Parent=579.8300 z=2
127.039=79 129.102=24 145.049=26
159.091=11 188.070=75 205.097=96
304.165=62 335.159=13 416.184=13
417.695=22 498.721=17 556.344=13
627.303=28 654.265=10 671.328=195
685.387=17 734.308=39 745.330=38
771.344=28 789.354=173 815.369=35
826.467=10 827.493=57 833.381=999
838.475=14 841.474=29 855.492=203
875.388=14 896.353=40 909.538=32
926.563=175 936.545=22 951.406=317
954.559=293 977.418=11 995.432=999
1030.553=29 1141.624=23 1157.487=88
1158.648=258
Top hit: KEGKIEGIVW [0.99]
Formula: C54H87N13O15; Theoretical neutral mass: 1157.6445 Da; Precursor error: +0.9 ppm; Matched intensity: 27%; From protein: RNA ligase 1 (RLIG1, Q8N999); Position in protein: 245-254; Species: Homo sapiens
Identified fragments:
954.559: b9
1158.648: precursor
855.492: b8
926.563: a9
205.097: y1
304.165: y2
827.493: a8
1030.553: y9
936.545: b9-H2O
685.387: b6
556.344: b5
159.091: imm(W)

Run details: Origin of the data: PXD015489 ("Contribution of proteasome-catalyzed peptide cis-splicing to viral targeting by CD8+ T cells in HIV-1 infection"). Organism of origin: Homo sapiens. Experimental condition: strain: C8166; material: T cell line cells; treatment: HIV-1 IIIB infection; extract: HLA class I-bound peptides (W6/32 immunoprecipitation). Protease digestion: not performed. MS used: Orbitrap Fusion Lumos.